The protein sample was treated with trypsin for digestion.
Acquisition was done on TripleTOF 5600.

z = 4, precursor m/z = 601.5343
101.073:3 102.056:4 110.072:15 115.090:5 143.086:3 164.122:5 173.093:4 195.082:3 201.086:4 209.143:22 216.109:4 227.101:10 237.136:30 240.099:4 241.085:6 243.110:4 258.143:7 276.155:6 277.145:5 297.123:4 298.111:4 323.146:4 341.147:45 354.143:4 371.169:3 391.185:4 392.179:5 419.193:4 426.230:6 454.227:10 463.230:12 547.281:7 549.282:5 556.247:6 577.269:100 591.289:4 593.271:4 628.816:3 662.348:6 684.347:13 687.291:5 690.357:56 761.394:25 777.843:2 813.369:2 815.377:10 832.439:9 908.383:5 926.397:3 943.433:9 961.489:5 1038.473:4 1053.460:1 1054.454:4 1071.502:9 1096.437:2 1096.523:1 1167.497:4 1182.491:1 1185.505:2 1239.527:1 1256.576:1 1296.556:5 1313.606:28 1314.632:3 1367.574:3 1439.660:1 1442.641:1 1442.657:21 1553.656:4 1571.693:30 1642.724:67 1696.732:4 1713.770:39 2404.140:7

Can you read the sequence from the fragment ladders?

With a charge of 4+, the precursor at m/z 601.5343 amounts to 2402.108 Da as a neutral molecule.

y-ion series, C-terminus onward, starting at 19.018 (water plus a proton):
y2 276.155: +257.137 = perhaps E + K, or R + T (order unknown)
y3 391.185: +115.030 = D
y4 547.281: +156.096 = R
y5 684.347: +137.066 = H
y6 815.377: +131.030 = M
y7 943.433: +128.056 = Q
y8 1071.502: +128.069 = Q
y10 1256.576: +185.074 = perhaps A + N, or G + Q (order unknown)
y11 1313.606: +57.030 = G
y12 1442.641: +129.035 = E
y13 1571.693: +129.052 = E
y14 1642.724: +71.031 = A
y15 1713.770: +71.046 = A
Subtract the last y ion from the whole peptide (MH+): 689.35 = residues not identified by this step

b series, N-terminal residue first, counted from a proton (1.007):
b2 237.136: +236.129 = perhaps H + V (order unknown)
b4 463.230: +226.094 = perhaps E + P (order unknown)
b5 577.269: +114.039 = N
b6 690.357: +113.088 = L/I
b7 761.394: +71.037 = A
b8 832.439: +71.045 = A
b9 961.489: +129.050 = E

From these steps alone: <gap 236.129><gap 226.094>NLAAEEG<gap 185.074>QQMHRD<gap 257.137>. L is written for L/I.

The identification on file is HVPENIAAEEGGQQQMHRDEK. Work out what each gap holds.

- HV: calculated 236.127, observed 236.129
- PE: calculated 226.095, observed 226.094
- GQ: calculated 185.080, observed 185.074
- EK: calculated 257.138, observed 257.137
Whole peptide: calculated 2402.103 Da, measured 2402.108.

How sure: secure
Marked peaks: imm E (102.056), imm H (110.072), internal AE-CO (173.093), internal AE (201.086), a2 (209.143), internal PE (227.101), b2 (237.136), internal GGQ (243.110), y2-H2O (258.143), y2 (276.155), internal PEN (341.147), internal GGQQ (371.169), y3 (391.185), internal PENI (454.227), b4 (463.230), y4 (547.281), a5 (549.282), b5 (577.269), y9-H2O^2 (591.289), y5 (684.347), b6 (690.357), b7 (761.394), y13-NH3^2 (777.843), y14-NH3^2 (813.369), y6 (815.377), b8 (832.439), y7-NH3 (926.397), y7 (943.433), b9 (961.489), y8-NH3 (1054.454), y8 (1071.502), y10 (1256.576), y11-NH3 (1296.556), y11 (1313.606), b13-H2O (1314.632), y12 (1442.641), b14-H2O (1442.657), y13-H2O (1553.656), y13 (1571.693), y14 (1642.724), y15-NH3 (1696.732), y15 (1713.770)